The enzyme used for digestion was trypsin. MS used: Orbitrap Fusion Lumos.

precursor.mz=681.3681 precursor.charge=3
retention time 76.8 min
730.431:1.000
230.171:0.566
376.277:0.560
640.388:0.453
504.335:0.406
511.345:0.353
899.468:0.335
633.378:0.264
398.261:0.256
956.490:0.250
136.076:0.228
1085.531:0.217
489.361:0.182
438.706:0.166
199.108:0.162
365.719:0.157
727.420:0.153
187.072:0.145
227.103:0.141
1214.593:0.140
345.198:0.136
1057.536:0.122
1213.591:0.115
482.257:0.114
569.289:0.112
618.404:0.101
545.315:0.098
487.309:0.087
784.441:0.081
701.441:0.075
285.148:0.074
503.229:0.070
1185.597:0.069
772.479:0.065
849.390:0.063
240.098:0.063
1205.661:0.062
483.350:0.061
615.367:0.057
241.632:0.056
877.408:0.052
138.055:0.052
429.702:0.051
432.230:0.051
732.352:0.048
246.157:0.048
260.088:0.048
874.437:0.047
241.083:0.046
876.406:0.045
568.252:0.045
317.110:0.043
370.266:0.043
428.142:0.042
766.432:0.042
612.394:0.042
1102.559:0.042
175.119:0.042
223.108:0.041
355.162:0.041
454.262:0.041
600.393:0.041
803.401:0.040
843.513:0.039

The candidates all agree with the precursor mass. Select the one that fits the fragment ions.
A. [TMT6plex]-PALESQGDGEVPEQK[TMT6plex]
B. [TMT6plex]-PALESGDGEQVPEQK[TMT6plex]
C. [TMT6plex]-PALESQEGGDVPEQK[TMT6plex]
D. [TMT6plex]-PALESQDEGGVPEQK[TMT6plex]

Answer: B
The matched b and y ions number 10 for A, 14 for B, 10 for C and 10 for D.

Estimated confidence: high, 99%
Peak identities:
187.072 → internal-GE
199.108 → internal-PE-CO
227.103 → internal-PE
230.171 → tag ion
260.088 → internal-SGD
317.110 → internal-SGDG
355.162 → internal-PEQ
365.719 → y4²⁺
370.266 → a2
376.277 → y1
398.261 → b2
483.350 → a3
487.309 → y2-NH3
504.335 → y2
511.345 → b3
612.394 → a4
615.367 → y3-H2O
633.378 → y3
640.388 → b4
727.420 → b5
730.431 → y4
766.432 → b6-H2O
784.441 → b6
899.468 → b7
956.490 → b8
1057.536 → a9
1085.531 → b9
1185.597 → a10
1213.591 → b10
1214.593 → b10+i